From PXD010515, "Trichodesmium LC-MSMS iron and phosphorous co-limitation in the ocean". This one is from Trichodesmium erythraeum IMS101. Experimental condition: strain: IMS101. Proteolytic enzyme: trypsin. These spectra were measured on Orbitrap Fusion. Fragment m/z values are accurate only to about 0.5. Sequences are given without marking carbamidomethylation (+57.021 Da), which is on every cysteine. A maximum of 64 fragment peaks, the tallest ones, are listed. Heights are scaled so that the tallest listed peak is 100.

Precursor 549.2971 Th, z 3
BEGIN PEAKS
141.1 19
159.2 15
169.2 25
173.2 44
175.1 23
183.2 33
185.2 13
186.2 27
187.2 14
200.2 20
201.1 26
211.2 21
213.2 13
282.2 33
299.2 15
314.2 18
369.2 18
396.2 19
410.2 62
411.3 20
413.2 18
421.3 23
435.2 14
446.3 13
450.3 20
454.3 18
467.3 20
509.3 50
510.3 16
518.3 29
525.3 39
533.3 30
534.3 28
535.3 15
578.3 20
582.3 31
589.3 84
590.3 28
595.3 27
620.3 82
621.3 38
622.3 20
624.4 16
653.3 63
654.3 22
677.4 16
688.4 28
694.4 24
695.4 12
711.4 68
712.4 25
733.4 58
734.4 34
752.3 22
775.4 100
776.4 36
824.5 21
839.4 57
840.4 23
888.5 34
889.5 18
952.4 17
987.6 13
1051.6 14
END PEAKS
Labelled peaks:
- 175.1: y1
- 435.2: y3
- 582.3: y4
- 653.3: y5
- 752.3: y6
- 839.4: y7
- 952.4: y8
- 1051.6: y9
- 186.2: b2
- 396.2: b4
- 467.3: b5
- 595.3: b6
- 694.4: b7
- 450.3: b5-NH3
- 578.3: b6-NH3
- 654.3: y5 isotope
- 695.4: b7 isotope
- 840.4: y7 isotope
Sequence: ANPLAQVLSVAM(+15.99)M(+15.99)LR (99%)
Mods: oxidation on M12 and oxidation on M13 | Monoisotopic mass: 1644.8691 Da | Precursor mass error: +0.2 ppm | Share of listed intensity explained: 24% | Bonds covered: 11 of 14 | Protein match: 3-isopropylmalate dehydrogenase (leuB, Q10WI3) | Protein's organism: Trichodesmium erythraeum | Measured neutral mass: 1644.869 Da | Residues the ladder does not order: A1-N2, P3-L4, M13-L14